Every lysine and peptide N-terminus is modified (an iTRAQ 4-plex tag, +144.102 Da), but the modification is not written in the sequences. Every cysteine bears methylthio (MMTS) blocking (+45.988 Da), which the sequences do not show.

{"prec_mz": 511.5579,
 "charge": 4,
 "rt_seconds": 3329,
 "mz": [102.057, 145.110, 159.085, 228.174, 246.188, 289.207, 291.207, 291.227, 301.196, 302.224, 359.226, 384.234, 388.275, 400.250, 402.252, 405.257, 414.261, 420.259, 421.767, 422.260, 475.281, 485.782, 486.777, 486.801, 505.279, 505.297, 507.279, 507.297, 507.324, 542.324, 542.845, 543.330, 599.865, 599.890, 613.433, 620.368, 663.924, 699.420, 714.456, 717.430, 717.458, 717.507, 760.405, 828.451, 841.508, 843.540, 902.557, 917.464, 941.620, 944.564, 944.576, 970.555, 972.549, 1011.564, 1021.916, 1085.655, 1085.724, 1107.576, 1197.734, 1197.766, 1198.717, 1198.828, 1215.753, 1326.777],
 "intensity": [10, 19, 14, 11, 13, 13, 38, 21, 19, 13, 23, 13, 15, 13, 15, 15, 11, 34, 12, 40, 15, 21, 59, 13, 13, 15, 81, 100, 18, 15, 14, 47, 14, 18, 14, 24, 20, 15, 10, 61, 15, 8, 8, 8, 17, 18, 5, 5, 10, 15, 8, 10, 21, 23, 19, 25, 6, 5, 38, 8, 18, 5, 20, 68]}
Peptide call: LKTPDELLQPLSEK
Confidence: 99%
Competing matches: none
Modified residues: only the fixed ones
Formula: C84[13C]9H159N20[15N]3O27
Explained intensity: 45%
Bond coverage: 8 of 13
Precursor neutral mass: 2042.202 Da
Labelled peaks:
intact tag	145.110
y2-H2O	402.252
y2	420.259
b5^2+	422.260
b6^2+	486.777
y3	507.297
b7^2+	543.330
b8^2+	599.865
b3-H2O	613.433
y4	620.368
y5-H2O	699.420
y5	717.430
y6-NH3	828.451
a6	944.564
b6	972.549
b7	1085.655
b8	1198.717
b9	1326.777

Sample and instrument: Organism: Arabidopsis thaliana. Experimental condition: material: root; fraction: SCX fraction 48. Proteolytic enzyme: trypsin. Spectrometer: TripleTOF 5600.